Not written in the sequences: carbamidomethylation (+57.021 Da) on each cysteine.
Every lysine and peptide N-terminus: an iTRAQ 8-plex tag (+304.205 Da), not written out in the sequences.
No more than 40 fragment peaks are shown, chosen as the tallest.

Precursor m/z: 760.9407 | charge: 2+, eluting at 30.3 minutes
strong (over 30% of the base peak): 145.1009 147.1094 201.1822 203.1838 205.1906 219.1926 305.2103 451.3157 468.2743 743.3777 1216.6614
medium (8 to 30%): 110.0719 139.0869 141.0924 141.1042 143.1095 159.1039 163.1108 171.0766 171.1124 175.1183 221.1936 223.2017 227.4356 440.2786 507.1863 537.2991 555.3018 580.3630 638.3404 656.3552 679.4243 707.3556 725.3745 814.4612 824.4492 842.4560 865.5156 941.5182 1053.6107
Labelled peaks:
  305.2103 cleaved tag
  440.2786 a1
  451.3157 y1
  468.2743 b1
  537.2991 b2-H2O
  555.3018 b2
  580.3630 y2
  638.3404 b3-H2O
  656.3552 b3
  679.4243 y3
  725.3745 b4-H2O
  743.3777 b4
  814.4612 a5
  824.4492 b5-H2O
  842.4560 b5
  865.5156 y5
  941.5182 b6
  1053.6107 y7
Peptide candidates:
- YSTSVVEK - 0.99
Monoisotopic mass: 1519.8707 Da
Error: -2.6 ppm

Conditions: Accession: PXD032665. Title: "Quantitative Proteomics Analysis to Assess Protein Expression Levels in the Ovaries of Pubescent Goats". Species: Capra hircus. Peptides were generated by digestion with trypsin. Acquired on Q Exactive HF.